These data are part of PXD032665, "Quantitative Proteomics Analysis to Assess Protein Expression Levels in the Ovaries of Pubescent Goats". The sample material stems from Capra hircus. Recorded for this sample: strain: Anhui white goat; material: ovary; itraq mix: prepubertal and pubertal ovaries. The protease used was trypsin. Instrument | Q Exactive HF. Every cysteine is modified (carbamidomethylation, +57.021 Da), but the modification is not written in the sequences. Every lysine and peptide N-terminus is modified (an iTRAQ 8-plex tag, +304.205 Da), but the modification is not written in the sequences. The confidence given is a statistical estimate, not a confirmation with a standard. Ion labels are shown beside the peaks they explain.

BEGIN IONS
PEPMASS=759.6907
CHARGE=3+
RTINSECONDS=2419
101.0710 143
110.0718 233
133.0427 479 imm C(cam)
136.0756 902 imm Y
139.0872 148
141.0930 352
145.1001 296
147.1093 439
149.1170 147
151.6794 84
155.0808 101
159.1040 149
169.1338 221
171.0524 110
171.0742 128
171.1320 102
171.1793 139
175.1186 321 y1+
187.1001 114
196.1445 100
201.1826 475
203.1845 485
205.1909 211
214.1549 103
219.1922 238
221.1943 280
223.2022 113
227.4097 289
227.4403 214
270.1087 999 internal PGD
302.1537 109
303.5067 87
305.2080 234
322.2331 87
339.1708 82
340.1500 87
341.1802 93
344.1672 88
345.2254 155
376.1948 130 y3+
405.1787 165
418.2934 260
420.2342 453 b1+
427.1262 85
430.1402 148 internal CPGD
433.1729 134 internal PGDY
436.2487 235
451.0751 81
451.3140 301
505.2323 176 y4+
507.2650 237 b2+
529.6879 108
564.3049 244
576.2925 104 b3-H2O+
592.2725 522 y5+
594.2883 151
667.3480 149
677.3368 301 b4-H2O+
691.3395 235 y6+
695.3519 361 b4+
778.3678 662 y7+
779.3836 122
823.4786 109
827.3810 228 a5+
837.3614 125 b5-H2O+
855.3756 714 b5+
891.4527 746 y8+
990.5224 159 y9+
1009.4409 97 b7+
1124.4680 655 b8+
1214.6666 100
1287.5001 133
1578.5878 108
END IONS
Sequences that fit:
  DSSTCPGDYVLSVSENSR (0.99)
PTMs: only the fixed ones | Explained intensity: 50% | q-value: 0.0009 | From protein: Crk-like protein (CRKL, A0A452DSI4) | Residues: 40-57 | Precursor neutral mass: 2276.050 Da